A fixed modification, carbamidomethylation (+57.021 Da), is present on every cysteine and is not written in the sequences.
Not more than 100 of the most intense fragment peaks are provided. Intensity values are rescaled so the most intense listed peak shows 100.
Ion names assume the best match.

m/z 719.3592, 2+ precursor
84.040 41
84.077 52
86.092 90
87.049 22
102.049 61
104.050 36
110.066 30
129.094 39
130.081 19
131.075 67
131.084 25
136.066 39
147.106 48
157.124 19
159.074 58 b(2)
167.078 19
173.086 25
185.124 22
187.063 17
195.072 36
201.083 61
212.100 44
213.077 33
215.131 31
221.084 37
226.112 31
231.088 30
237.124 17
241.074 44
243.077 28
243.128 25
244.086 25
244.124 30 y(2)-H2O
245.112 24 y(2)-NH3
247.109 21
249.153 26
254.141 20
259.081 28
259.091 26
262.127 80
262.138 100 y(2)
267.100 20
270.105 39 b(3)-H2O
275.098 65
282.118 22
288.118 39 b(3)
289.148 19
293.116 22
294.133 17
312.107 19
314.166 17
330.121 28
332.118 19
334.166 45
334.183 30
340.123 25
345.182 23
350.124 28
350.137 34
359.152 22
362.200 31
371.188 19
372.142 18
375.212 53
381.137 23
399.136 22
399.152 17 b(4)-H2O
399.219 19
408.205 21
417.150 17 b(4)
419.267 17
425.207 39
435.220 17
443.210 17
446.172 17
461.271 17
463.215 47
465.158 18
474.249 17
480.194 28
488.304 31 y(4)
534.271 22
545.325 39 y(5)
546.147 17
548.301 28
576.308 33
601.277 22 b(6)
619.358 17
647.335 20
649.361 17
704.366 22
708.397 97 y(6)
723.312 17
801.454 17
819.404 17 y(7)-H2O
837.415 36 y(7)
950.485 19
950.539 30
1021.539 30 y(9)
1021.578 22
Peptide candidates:
1) SAEEALEYGLIDK - 99%
Molecular formula: C63H100N14O24
Monoisotopic mass: 1436.7035 Da
Matched intensity: 19%
Bonds covered: 8 of 12
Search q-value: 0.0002
Measured neutral mass: 1436.704 Da
Order taken from the database: S1-A2, A5-L6, D12-K13

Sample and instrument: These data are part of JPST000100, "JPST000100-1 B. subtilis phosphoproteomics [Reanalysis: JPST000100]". The material is from Bacillus subtilis. Digestion was done with trypsin. What were the spectra measured on? TripleTOF 5600.